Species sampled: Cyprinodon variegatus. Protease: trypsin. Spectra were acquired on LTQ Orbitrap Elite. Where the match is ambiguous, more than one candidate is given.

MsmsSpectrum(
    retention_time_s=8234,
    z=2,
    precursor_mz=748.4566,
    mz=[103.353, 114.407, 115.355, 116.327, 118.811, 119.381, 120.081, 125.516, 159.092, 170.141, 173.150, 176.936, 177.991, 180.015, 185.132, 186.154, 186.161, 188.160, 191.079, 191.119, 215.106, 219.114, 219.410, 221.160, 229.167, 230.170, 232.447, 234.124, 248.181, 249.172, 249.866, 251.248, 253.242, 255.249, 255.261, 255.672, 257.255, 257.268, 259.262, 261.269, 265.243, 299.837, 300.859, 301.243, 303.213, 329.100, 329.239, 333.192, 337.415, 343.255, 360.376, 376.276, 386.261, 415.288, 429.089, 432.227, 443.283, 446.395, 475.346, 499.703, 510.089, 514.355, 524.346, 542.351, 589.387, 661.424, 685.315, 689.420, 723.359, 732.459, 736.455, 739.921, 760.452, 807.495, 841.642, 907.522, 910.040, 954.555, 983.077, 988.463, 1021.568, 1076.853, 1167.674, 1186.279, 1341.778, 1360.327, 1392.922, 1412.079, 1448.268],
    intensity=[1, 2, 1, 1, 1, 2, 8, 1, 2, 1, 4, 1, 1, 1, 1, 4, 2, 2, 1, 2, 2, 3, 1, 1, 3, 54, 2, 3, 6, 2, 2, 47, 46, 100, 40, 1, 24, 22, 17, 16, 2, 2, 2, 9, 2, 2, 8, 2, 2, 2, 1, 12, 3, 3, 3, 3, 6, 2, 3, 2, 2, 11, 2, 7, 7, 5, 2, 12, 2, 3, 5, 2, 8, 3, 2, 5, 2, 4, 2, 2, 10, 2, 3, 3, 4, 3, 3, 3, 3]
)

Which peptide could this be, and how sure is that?
(+229.16)-VGGVFAFNVK(+229.16)
Assignment confidence: 99%

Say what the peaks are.
intact tag	230.170
b5	689.420
y1	376.276
a4	514.355
b8	1021.568
a1	301.243
b6	760.452
imm. F	120.081
b1	329.239
y3	589.387
b4	542.351
b3	443.283
a5	661.424
y4	736.455
b7	907.522
y6	954.555
y5	807.495
y9	1167.674
a6	732.459
b2	386.261
y2	475.346
a3	415.288
b4-H2O	524.346

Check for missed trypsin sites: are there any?
Missed cleavages: none.